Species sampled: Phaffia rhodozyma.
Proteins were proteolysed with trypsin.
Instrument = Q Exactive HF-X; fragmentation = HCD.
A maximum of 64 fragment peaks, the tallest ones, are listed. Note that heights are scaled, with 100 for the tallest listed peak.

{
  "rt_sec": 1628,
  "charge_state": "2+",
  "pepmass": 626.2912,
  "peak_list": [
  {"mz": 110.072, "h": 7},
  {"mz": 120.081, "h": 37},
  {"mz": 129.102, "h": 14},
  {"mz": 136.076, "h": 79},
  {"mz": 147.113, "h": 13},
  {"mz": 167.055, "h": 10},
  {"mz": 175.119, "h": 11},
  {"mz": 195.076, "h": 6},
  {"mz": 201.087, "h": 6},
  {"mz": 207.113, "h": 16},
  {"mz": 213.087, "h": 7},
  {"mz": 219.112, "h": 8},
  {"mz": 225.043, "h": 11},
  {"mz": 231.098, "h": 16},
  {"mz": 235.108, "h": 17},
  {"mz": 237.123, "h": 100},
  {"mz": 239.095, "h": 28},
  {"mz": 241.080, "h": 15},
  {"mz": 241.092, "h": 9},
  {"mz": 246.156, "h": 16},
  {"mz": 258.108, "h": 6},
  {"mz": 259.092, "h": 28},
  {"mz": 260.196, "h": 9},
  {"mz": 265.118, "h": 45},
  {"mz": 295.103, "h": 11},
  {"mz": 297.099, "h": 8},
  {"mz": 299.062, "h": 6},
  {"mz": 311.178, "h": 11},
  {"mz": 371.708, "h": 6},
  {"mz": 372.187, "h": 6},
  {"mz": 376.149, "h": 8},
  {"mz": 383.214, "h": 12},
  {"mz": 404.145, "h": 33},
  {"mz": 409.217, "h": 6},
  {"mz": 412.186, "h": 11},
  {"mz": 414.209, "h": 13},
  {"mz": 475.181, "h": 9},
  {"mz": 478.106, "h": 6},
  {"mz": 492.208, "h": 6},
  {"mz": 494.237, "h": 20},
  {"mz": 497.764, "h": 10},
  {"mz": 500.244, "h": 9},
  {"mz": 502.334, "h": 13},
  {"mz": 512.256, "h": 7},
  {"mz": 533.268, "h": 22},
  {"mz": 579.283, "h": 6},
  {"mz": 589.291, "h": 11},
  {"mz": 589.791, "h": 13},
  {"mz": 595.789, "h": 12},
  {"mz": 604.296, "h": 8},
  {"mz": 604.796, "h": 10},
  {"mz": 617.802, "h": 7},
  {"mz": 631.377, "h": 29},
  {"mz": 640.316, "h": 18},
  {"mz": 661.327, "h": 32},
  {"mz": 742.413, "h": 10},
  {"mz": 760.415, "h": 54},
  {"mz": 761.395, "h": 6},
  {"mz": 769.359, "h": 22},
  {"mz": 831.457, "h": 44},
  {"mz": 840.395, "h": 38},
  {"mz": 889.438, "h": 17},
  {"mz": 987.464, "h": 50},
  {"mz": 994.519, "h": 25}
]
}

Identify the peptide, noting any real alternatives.
TYFAEQEHRA
P(correct): 99%
Also possible: none

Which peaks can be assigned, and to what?
246.156 y2 +RA, 383.214 y3 +H, 512.256 y4 +E, 640.316 y5 +Q, 769.359 y6 +E, 840.395 y7 +A, 987.464 y8 +F, 494.237 y8^2, 265.118 b2 +TY, 412.186 b3 +F, 237.123 a2, 110.072 immonium H, 120.081 immonium F, 136.076 immonium Y

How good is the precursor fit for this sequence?
-0.1 ppm, based on a calculated m/z of 626.2913.

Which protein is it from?
Mov34-domain-containing protein (A0A0F7SNV5), residues 69 to 78.